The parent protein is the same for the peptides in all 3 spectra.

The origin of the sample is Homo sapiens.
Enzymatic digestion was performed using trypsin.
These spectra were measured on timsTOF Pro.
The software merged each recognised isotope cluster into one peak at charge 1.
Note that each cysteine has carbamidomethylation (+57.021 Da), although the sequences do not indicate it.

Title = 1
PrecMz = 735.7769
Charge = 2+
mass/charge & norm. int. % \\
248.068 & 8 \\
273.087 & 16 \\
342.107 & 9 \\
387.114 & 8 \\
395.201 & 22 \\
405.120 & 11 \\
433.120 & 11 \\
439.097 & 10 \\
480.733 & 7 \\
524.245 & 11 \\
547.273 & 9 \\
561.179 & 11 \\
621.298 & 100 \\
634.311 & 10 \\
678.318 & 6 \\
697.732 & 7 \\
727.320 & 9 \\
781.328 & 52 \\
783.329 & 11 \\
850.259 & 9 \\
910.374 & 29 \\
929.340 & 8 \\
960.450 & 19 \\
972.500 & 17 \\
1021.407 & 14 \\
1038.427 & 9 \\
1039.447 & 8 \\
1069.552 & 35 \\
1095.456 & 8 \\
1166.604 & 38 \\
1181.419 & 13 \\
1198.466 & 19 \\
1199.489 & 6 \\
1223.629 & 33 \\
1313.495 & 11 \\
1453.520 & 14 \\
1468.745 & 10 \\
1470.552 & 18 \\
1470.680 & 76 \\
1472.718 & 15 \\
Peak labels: y5+ 621.298, y6+ 781.328, y7+ 910.374, y3+ 395.201, y9+ 1198.466, b2+ 273.087, y8-NH3+ 1021.407, y9-NH3+ 1181.419, y4+ 524.245, a3+ 405.120, b4+ 561.179, y10+ 1313.495, b3+ 433.120, b6+ 850.259, y8+ 1038.427
Likeliest peptide: (+26.02)-MDCQECPEGYR
Match confidence: 90%

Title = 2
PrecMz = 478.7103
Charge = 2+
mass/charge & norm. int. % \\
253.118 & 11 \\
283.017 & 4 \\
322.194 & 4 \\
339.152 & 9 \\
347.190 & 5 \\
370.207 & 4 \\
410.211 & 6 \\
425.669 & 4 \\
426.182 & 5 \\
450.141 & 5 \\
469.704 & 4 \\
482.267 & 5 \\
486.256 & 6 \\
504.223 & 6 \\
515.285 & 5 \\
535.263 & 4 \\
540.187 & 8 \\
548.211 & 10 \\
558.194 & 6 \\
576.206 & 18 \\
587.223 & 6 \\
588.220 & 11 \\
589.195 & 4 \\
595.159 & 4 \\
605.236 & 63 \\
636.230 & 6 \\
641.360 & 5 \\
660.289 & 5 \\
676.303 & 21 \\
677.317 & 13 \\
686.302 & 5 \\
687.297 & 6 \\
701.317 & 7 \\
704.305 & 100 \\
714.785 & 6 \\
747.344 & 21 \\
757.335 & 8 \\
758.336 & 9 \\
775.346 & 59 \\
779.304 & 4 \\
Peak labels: b7+ 704.305, b6+ 605.236, b8+ 775.346, a8+ 747.344, y2+ 253.118, b5+ 548.211, b8-H2O+ 757.335, b6-H2O+ 587.223, b7-H2O+ 686.302, p-H2O++ 469.704
Likeliest peptide: KDGSCGVAY
Match confidence: 95%

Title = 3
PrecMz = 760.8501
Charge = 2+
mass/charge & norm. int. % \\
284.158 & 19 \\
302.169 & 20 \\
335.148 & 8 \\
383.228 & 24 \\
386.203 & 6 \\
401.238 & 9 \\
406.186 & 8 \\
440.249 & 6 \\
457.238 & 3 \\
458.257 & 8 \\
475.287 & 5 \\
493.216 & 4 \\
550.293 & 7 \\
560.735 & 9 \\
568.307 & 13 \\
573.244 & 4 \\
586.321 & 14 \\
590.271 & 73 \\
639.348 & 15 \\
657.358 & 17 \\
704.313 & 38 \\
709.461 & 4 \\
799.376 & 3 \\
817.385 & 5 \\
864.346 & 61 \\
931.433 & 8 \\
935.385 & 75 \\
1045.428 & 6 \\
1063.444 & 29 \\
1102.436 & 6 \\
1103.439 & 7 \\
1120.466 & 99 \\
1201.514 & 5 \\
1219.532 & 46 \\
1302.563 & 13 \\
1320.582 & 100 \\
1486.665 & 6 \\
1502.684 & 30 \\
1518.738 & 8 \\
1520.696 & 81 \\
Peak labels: y12+ 1320.582, y10+ 1120.466, p+ 1520.696, y8+ 935.385, y5+ 590.271, y7+ 864.346, y11+ 1219.532, y6+ 704.313, y9+ 1063.444, b4-H2O+ 383.228, b3+ 302.169, b3-H2O+ 284.158, b7+ 657.358, b7-H2O+ 639.348, b6+ 586.321, b6-H2O+ 568.307, y12-H2O+ 1302.563, y10++ 560.735, b4+ 401.238, y3+ 406.186, b9+ 931.433, y2+ 335.148, b5+ 458.257, y10-NH3+ 1103.439, b5-H2O+ 440.249, y9-H2O+ 1045.428, int TVGQ 386.203, y11-H2O+ 1201.514, b8+ 817.385, y5-NH3+ 573.244, y4+ 493.216, b8-H2O+ 799.376
Likeliest peptide: TVTVGQACNPSACR
Match confidence: 99%

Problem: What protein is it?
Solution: Filamin-A (FLNA, P21333).